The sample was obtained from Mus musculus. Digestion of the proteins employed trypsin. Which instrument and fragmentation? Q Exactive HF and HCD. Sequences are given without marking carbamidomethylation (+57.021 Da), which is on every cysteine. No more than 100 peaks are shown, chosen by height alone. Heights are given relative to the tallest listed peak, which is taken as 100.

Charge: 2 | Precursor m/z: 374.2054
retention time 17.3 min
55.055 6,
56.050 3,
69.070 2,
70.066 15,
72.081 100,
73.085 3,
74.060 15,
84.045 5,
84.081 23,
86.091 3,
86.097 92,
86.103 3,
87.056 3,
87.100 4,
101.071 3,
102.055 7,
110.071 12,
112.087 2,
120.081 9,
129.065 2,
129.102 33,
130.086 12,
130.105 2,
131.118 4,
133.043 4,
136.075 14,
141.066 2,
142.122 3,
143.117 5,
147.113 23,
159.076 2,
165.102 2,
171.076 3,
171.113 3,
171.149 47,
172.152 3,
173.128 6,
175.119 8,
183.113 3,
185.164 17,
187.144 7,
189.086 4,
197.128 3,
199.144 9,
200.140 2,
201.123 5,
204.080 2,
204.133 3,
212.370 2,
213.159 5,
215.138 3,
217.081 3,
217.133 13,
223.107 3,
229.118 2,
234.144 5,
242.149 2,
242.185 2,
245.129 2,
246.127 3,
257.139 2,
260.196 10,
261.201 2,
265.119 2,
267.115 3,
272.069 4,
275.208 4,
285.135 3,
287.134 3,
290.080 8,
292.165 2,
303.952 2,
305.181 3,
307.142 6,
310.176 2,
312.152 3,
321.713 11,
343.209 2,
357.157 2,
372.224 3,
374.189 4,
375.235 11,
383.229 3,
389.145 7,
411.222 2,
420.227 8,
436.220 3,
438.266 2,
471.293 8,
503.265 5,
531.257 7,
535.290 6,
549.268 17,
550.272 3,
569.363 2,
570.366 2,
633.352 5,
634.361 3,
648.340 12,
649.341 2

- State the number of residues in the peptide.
  It contains 7 residues.

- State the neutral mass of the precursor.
  A neutral mass of 746.396 Da follows from (m/z − 1.00728) × 2.

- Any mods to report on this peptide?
  The answer is no.

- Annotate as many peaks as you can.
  [(147.113, "y1 +K"), (204.133, "y2 +G"), (305.181, "y3 +T"), (436.220, "y4 +M"), (215.138, "b2 +TI"), (129.102, "y1-H2O"), (130.086, "y1-NH3"), (197.128, "b2-H2O"), (74.060, "a1"), (187.144, "a2"), (70.066, "imm P"), (84.081, "imm K-NH3"), (86.097, "imm L/I"), (87.100, "imm L/I isotope"), (130.105, "y1-H2O isotope")]

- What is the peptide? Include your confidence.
  TIPMTGK (fairly confident)

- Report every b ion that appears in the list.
  b2.

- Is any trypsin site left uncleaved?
  None.